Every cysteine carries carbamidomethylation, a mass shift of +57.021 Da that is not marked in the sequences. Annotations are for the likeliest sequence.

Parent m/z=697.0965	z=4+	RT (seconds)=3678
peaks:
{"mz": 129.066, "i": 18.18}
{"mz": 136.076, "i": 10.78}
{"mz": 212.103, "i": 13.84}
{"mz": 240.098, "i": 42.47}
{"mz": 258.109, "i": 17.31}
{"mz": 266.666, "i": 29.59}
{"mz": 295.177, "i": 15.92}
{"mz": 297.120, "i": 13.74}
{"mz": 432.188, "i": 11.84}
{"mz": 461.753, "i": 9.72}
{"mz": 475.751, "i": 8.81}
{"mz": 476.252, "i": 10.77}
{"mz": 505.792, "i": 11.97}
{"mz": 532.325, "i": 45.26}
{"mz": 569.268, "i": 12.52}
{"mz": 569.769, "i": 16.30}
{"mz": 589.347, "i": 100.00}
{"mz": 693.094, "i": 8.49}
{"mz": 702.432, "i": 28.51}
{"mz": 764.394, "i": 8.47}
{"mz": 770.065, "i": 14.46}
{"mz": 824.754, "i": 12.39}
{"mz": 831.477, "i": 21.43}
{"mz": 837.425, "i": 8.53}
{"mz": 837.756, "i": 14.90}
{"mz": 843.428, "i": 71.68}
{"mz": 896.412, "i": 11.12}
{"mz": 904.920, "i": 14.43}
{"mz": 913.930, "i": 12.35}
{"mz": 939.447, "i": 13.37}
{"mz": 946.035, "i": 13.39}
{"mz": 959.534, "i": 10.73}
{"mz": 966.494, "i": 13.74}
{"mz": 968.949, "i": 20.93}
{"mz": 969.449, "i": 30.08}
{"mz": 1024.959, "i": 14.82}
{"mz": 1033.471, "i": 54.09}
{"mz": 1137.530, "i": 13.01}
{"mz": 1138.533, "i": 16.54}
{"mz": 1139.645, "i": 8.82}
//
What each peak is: {"532.33": "y4", "266.67": "y4++", "589.35": "y5 +G", "295.18": "y5++", "702.43": "y6 +L", "831.48": "y7 +E", "959.53": "y8 +Q", "770.07": "y19+++", "843.43": "y21+++ +GY", "258.11": "b2 +EQ", "913.93": "b15++", "240.10": "b2-H2O", "297.12": "b3-H2O", "904.92": "b15-H2O++", "968.95": "b16-H2O++", "969.45": "b16-NH3++", "1033.47": "b17-H2O++", "136.08": "imm Y"}
Top hit: EQGYEDLHLEVHQTFQELGPIFR
How sure: fairly confident
Mods: none
Molecular formula: C126H185N33O39
Calculated monoisotopic mass: 2784.3507 Da
Precursor error: +2.2 ppm
Explained intensity: 67%
From protein: Cytochrome P450 11B1, mitochondrial (CYP11B1, P15538)
Residues: 58-80
Observed mass: 2784.357 Da

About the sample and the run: Sample from Homo sapiens. Sample conditions: clinical group: histologically normal; time: adult; material: adrenal gland; extract: SDS-PAGE gel protein fractionation; method: gel fractionation, LTQ Orbitrap Velos; fraction: 06. The proteins were cleaved with trypsin. Fragmentation mode: HCD.